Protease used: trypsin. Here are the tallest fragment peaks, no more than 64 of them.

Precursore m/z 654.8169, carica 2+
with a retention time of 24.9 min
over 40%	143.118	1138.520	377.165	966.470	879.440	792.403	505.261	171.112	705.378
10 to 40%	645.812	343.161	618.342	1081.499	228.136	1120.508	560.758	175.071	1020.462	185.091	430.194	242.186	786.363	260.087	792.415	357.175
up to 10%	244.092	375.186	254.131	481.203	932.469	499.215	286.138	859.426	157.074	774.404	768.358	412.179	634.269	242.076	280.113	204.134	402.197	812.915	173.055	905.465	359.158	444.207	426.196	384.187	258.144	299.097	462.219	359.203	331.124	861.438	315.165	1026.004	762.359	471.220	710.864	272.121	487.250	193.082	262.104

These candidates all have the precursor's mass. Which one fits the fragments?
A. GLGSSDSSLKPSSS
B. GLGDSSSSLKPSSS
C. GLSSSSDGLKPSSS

Option B.

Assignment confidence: almost certain
Marked peaks: a2 143.12, y12 1138.52, y4 377.17, y10 966.47, y9 879.44, y5 505.26, b2 171.11, y7 705.38, parent-H2O²⁺ 645.81, b4 343.16, y6 618.34, y11 1081.50, b3 228.14, y12-H2O 1120.51, y12-H2O²⁺ 560.76, y2-H2O 175.07, int(PS) 185.09, b5 430.19, int(LK) 242.19, b9-H2O 786.36, int(GDS) 260.09, y8 792.42, int(SSSL) 375.19, b10 932.47, b6-H2O 499.22, int(LGD) 286.14, y8-H2O 774.40, b5-H2O 412.18, int(GDS-H2O) 242.08, y3 280.11, a5 402.20, int(GD) 173.06, y4-H2O 359.16, y9-H2O 861.44, a4 315.17, int(PSS) 272.12, y5-H2O 487.25, y2 193.08, y3-H2O 262.10